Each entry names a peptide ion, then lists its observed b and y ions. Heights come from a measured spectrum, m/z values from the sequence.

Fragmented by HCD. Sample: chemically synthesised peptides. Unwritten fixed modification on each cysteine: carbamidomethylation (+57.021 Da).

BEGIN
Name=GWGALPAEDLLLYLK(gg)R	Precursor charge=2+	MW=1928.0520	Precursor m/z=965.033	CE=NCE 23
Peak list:
175.119/5.0% (y1+)
244.108/3.0% (b2+)
301.130/5.0% (b3+)
372.167/27.0% (b4+)
417.257/6.0% (y2+)
485.251/69.0% (b5+)
530.341/11.0% (y3+)
582.303/2.0% (b6+)
653.341/3.0% (b7+)
693.404/17.0% (y4+)
722.912/37.0% (y11++)
779.454/18.0% (y12++)
782.383/4.0% (b8+)
806.488/11.0% (y5+)
814.972/3.0% (y13++)
843.483/15.0% (y14++)
897.410/2.0% (b9+)
919.572/7.0% (y6+)
936.523/2.0% (y15++)
1010.494/4.0% (b10+)
1032.656/4.0% (y7+)
1123.578/5.0% (b11+)
1147.683/6.0% (y8+)
1236.662/7.0% (b12+)
1276.726/4.0% (y9+)
1347.763/3.0% (y10+)
1399.726/5.0% (b13+)
1444.816/100.0% (y11+)
1557.900/4.0% (y12+)
END

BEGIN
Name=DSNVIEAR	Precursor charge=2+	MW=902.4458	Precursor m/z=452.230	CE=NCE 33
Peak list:
175.119/29.0% (y1+)
203.066/26.0% (b2+)
244.645/1.0% (y4++)
246.156/49.0% (y2+)
317.109/21.0% (b3+)
375.199/42.0% (y3+)
416.178/5.0% (b4+)
488.283/100.0% (y4+)
587.351/29.0% (y5+)
701.394/37.0% (y6+)
END

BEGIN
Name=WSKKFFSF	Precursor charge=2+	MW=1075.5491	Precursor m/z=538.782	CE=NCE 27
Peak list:
166.086/87.5% (y1+)
253.118/100.0% (y2+)
400.187/10.9% (y3+)
402.214/23.4% (b3+)
412.726/18.8% (b6++)
456.242/37.5% (b7++)
547.255/9.4% (y4+)
675.350/23.4% (y5+)
677.377/25.0% (b5+)
824.445/53.1% (b6+)
911.477/34.4% (b7+)
END

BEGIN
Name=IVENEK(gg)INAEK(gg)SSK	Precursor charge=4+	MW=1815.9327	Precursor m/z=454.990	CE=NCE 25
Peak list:
147.113/13.0% (y1+)
213.160/74.0% (b2+)
234.145/14.0% (y2+)
282.161/9.0% (y4++)
321.177/54.0% (y3+)
342.202/9.0% (b3+)
346.682/5.0% (y5++)
382.201/21.0% (y6++)
411.558/4.0% (y9+++)
414.217/14.0% (b6++)
439.222/43.0% (y7++)
454.572/19.0% (y10+++)
456.245/8.0% (b4+)
492.586/7.0% (y11+++)
495.764/41.0% (y8++)
535.601/26.0% (y12+++)
557.616/3.0% (b13+++)
563.315/100.0% (y4+)
568.623/73.0% (y13+++)
585.288/15.0% (b5+)
616.833/27.0% (y9++)
681.355/25.0% (y10++)
692.357/56.0% (y5+)
738.376/56.0% (y11++)
763.394/49.0% (y6+)
802.897/23.0% (y12++)
827.426/14.0% (b6+)
877.437/40.0% (y7+)
990.521/6.0% (y8+)
END

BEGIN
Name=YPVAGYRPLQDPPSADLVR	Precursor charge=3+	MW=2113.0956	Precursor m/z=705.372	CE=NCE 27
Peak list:
175.119/3.1% (y1+)
261.123/26.6% (b2+)
360.192/14.1% (b3+)
379.214/1.6% (y7++)
387.271/6.2% (y3+)
427.740/28.1% (y8++)
431.229/7.8% (b4+)
488.250/1.6% (b5+)
549.283/14.1% (y10++)
573.309/3.1% (b10++)
630.822/34.4% (b11++)
660.367/3.1% (y6+)
679.349/1.6% (b12++)
732.402/3.1% (y13++)
757.420/12.5% (y7+)
813.934/6.2% (y14++)
842.444/46.9% (y15++)
854.473/67.2% (y8+)
864.423/1.6% (b16++)
877.963/100.0% (y16++)
927.497/65.6% (y17++)
969.500/3.1% (y9+)
970.499/1.6% (b18++)
976.023/12.5% (y18++)
1097.559/6.2% (y10+)
1260.637/6.2% (b11+)
END

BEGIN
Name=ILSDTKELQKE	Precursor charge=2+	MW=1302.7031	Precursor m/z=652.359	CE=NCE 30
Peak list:
148.060/11.0% (y1+)
227.175/59.0% (b2+)
276.155/43.0% (y2+)
314.207/7.0% (b3+)
404.214/4.0% (y3+)
429.234/5.0% (b4+)
438.245/8.0% (y7++)
495.759/5.0% (y8++)
517.298/9.0% (y4+)
539.275/63.0% (y9++)
578.832/8.0% (b10++)
595.817/63.0% (y10++)
646.341/9.0% (y5+)
774.436/7.0% (y6+)
787.420/4.0% (b7+)
875.483/19.0% (y7+)
900.504/10.0% (b8+)
990.510/13.0% (y8+)
1028.562/20.0% (b9+)
1077.542/100.0% (y9+)
1190.626/12.0% (y10+)
END

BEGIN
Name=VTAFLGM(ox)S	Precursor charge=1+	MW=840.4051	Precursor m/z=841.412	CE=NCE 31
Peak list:
201.123/34.0% (b2+)
253.085/90.6% (y2+)
272.160/67.9% (b3+)
310.107/83.0% (y3+)
419.229/100.0% (b4+)
423.191/84.9% (y4+)
532.313/26.4% (b5+)
570.259/50.9% (y5+)
589.334/30.2% (b6+)
641.296/15.1% (y6+)
736.370/13.2% (b7+)
END

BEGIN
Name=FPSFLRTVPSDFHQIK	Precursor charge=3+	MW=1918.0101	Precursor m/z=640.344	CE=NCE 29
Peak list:
147.113/14.0% (y1+)
245.128/19.0% (b2+)
260.197/10.0% (y2+)
332.160/3.0% (b3+)
336.695/4.0% (y5++)
388.255/6.0% (y3+)
425.235/5.0% (b7++)
474.769/9.0% (b8++)
486.251/28.0% (y8++)
525.314/6.0% (y4+)
624.325/2.0% (b11++)
664.359/5.0% (y11++)
672.383/11.0% (y5+)
720.902/7.0% (y12++)
766.388/3.0% (b13++)
787.410/3.0% (y6+)
794.436/21.0% (y13++)
830.418/7.0% (b14++)
837.952/100.0% (y14++)
849.462/4.0% (b7+)
874.442/9.0% (y7+)
886.478/49.0% (y15++)
948.530/12.0% (b8+)
971.495/36.0% (y8+)
1132.615/3.0% (b10+)
1247.642/3.0% (b11+)
1394.710/2.0% (b12+)
END